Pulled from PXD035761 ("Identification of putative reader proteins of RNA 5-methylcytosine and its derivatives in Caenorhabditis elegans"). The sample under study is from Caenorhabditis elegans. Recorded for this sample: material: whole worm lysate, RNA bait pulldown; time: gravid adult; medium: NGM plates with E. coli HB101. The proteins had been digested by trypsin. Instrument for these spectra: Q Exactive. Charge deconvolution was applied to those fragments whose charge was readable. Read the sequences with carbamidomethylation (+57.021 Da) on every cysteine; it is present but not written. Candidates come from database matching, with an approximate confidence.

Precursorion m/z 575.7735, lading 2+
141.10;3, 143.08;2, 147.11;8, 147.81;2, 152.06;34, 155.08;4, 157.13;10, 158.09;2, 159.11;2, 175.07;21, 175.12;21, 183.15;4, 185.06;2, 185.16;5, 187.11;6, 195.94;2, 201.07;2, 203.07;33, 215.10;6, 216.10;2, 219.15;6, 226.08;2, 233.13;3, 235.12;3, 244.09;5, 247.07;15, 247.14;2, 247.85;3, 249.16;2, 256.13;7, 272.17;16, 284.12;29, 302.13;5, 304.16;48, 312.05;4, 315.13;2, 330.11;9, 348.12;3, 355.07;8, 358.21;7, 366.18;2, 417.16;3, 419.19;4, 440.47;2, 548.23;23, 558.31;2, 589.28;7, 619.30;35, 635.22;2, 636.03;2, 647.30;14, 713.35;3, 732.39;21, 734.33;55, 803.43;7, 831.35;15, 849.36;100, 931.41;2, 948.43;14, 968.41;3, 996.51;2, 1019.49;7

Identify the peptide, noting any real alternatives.
MDTAIGEQASK, 99%

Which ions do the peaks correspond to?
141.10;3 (?), 143.08;2 (?), 147.11;8 (y1), 147.81;2 (?), 152.06;34 (?), 155.08;4 (?), 157.13;10 (?), 158.09;2 (?), 159.11;2 (?), 175.07;21 (?), 175.12;21 (?), 183.15;4 (?), 185.06;2 (?), 185.16;5 (?), 187.11;6 (?), 195.94;2 (?), 201.07;2 (?), 203.07;33 (?), 215.10;6 (?), 216.10;2 (?), 219.15;6 (?), 226.08;2 (?), 233.13;3 (?), 235.12;3 (?), 244.09;5 (?), 247.07;15 (b2), 247.14;2 (?), 247.85;3 (?), 249.16;2 (?), 256.13;7 (?), 272.17;16 (?), 284.12;29 (?), 302.13;5 (?), 304.16;48 (?), 312.05;4 (?), 315.13;2 (?), 330.11;9 (b3-18), 348.12;3 (b3), 355.07;8 (?), 358.21;7 (?), 366.18;2 (?), 417.16;3 (?), 419.19;4 (?), 440.47;2 (?), 548.23;23 (?), 558.31;2 (?), 589.28;7 (?), 619.30;35 (y6), 635.22;2 (?), 636.03;2 (?), 647.30;14 (?), 713.35;3 (?), 732.39;21 (y7), 734.33;55 (?), 803.43;7 (y8), 831.35;15 (?), 849.36;100 (?), 931.41;2 (?), 948.43;14 (?), 968.41;3 (?), 996.51;2 (?), 1019.49;7 (y10)

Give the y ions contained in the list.
y1, y6, y7, y8 and y10.

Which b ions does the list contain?
b2 and b3.

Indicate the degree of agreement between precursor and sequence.
Theoretical m/z 575.7741; mass error -1.0 ppm.